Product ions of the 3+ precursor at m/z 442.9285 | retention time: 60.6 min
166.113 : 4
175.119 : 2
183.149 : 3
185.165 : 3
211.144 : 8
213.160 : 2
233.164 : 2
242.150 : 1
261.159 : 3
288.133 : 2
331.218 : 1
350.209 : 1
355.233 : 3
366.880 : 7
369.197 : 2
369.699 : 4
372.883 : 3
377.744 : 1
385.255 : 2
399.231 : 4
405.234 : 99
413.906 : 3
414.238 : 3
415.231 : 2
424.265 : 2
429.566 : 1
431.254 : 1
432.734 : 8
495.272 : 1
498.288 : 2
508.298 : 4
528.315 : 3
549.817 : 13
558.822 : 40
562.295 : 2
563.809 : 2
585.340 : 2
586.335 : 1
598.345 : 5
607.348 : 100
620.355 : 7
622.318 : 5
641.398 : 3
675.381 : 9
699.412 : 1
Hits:
1. IPTEILISERR	0.90
Modifications: none | Chemical formula: C58H103N17O18 | Calculated mass: 1325.7667 Da | Precursor error: -2.3 ppm | Explained intensity: 74% | Bond coverage: 5 of 10 | Measured neutral mass: 1325.764 Da
Fragment assignments:
607.348 → y(10)²⁺
405.234 → y(10)³⁺
558.822 → y(9)²⁺
549.817 → y(9)-H2O²⁺
211.144 → b(2)
598.345 → y(10)-H2O²⁺
508.298 → y(8)²⁺
166.113 → y(2)²⁺
183.149 → a(2)
372.883 → y(9)³⁺
175.119 → y(1)
331.218 → y(2)

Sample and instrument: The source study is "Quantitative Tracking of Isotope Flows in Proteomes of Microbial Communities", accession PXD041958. Experimental condition: organism: acid mine drainage microbial community; material: biofilm; time: time point 0; setting: laboratory bioreactor, 40 °C, aerobic. Enzymatic digestion was performed using trypsin. Mass spectrometer: LTQ Orbitrap Velos. Fragmentation method: CID.